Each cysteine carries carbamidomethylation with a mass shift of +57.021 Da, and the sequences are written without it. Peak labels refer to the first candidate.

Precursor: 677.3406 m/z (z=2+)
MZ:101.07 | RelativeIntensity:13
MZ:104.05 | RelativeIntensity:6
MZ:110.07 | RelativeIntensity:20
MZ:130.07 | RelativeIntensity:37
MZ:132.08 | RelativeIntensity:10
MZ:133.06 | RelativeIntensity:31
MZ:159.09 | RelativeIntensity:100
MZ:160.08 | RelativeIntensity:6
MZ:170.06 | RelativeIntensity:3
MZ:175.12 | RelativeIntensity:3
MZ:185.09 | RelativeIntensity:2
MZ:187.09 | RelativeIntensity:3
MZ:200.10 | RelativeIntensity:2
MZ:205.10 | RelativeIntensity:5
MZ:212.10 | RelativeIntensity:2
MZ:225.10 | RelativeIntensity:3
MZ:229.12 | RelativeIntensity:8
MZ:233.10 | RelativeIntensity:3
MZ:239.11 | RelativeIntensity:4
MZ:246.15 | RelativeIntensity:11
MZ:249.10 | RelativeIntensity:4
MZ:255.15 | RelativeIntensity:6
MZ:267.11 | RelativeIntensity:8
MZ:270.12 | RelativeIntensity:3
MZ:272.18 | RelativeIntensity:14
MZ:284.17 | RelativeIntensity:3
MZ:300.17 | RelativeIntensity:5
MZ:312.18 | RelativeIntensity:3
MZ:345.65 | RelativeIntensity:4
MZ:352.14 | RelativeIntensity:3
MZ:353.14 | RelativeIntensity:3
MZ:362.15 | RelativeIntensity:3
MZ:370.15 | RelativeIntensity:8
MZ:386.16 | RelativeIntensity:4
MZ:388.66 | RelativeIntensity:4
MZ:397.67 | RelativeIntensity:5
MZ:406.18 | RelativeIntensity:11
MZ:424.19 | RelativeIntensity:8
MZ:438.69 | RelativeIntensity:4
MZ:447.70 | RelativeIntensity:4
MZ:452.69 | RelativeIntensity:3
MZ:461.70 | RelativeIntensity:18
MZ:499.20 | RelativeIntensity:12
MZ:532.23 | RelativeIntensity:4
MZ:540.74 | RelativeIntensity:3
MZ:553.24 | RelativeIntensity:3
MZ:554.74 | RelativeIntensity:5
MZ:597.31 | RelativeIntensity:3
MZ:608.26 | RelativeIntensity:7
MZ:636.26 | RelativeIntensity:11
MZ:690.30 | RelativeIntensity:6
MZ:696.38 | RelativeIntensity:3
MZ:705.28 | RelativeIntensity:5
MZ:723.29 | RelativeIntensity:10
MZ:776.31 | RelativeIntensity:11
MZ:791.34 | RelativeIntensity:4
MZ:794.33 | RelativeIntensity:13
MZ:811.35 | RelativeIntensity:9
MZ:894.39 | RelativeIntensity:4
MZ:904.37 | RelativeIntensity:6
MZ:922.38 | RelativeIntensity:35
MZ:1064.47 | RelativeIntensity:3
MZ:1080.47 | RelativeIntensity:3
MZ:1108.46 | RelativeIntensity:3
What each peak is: 101.07: a1; 110.07: Imm-H; 212.10: b2-H2O; 284.17: y2; 597.31: y5; 696.38: y6
Possible peptides: {"QTAEDIVNQAHK": "90%"}
PTMs: none
Chemical formula: C56H92N18O21
Calculated monoisotopic mass: 1352.6684 Da
Explained intensity: 8%
Bond coverage: 3 of 11
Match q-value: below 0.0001
Source protein: Ribonuclease Y (rny, P67277)
Neutral mass: 1352.667 Da
Order taken from the database: Q1-I6, N8-A10, H11-K12

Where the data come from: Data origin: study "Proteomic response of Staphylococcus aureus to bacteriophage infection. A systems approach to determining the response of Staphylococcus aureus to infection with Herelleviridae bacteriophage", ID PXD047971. Sample: Staphylococcus aureus. The sample: strain: SA191REV (sequence type 239); material: cells; medium: LB. Digest: trypsin. For these measurements the instrument was Q Exactive HF.